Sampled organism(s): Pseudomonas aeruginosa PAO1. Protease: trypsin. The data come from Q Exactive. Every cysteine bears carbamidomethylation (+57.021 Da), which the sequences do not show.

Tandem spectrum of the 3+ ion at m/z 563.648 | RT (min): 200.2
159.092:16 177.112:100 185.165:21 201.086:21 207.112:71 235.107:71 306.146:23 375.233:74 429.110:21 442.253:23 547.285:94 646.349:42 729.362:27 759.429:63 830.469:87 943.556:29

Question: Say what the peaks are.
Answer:
207.112	a2
235.107	b2
306.146	b3
375.233	y3
547.285	y5
646.349	y6
729.362	b8-NH3
759.429	y7
830.469	y8
943.556	y9

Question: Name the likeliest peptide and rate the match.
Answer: {"AYAAGNVVIALVGDLSR": "99%"}

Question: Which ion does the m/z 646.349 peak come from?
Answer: The signal at m/z 646.349 corresponds to y6, namely the last 6 residues (VGDLSR), charge 1+.

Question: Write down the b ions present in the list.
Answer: b2 and b3.

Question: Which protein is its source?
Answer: Insulinase family protein (PA0371, Q9I6C3), residues 242 to 258.

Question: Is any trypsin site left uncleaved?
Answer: No missed sites.